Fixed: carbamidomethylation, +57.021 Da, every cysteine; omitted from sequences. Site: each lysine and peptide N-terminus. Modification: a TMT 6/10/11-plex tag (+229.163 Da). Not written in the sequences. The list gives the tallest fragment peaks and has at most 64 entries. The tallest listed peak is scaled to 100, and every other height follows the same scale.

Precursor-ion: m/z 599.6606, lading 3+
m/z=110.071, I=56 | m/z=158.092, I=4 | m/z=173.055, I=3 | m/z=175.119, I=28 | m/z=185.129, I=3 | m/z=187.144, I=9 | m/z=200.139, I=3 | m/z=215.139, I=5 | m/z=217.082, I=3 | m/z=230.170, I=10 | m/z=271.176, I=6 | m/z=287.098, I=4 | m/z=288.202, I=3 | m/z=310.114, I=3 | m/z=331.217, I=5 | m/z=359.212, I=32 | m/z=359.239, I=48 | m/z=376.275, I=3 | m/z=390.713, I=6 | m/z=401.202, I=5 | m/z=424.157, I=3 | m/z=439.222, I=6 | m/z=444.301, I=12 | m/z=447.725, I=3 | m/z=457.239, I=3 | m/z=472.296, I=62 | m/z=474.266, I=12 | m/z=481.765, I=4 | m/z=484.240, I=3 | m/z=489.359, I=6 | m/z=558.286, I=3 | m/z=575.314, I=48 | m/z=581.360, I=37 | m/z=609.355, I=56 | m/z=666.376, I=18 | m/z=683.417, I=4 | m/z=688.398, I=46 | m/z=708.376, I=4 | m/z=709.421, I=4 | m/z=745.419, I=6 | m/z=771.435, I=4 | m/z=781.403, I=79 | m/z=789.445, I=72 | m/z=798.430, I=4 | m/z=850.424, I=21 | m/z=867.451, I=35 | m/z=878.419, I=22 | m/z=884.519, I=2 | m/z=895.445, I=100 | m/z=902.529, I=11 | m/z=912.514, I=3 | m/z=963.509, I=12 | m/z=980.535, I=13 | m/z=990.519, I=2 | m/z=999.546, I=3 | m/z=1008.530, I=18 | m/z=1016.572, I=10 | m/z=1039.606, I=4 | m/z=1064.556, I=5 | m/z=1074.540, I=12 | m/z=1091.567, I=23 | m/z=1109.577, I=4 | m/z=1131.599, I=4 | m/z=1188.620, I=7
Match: EIHGDNLTITDAIR (very strong)
Modifications: only the fixed ones
Formula: C74[13C]4H130N21[15N]O26
Calculated mass: 1795.9631 Da
Error: -1.7 ppm
Bonds covered: 13 of 13
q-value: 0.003
Protein's organism: Staphylococcus aureus
Matched peaks: y(1) = 175.119, y(2) = 288.202, y(3) = 359.239, y(4) = 474.266, y(5) = 575.314, y(6) = 688.398, y(7) = 789.445, y(8) = 902.529, y(9) = 1016.572, y(10) = 1131.599, y(11) = 1188.620, b(1) = 359.212, b(2) = 472.296, b(3) = 609.355, b(4) = 666.376, b(5) = 781.403, b(6) = 895.445, b(7) = 1008.530, b(8) = 1109.577, y(1)-NH3 = 158.092, y(2)-NH3 = 271.176, y(4)-NH3 = 457.239, y(5)-NH3 = 558.286, y(7)-H2O = 771.435, y(8)-H2O = 884.519, y(9)-NH3 = 999.546, b(6)-NH3 = 878.419, b(6)-H2O++ = 439.222, b(7)-H2O = 990.519, b(8)-H2O = 1091.567, a(1) = 331.217, a(2) = 444.301, a(3) = 581.360, a(6) = 867.451, a(7) = 980.535, int GD = 173.055, int AI = 185.129, int LT-CO = 187.144, int LT = 215.139, int TD = 217.082, int GDN = 287.098, int HGD = 310.114, int ITDA = 401.202, int HGDN = 424.157, imm. H = 110.071, intact tag = 230.170

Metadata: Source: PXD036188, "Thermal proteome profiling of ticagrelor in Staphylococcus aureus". The sample was sourced from Staphylococcus aureus. The sample: tmt mix: ticagrelor doses and temperatures (2D thermal proteome profiling). Cleavage enzyme: trypsin. Data were collected on Q Exactive.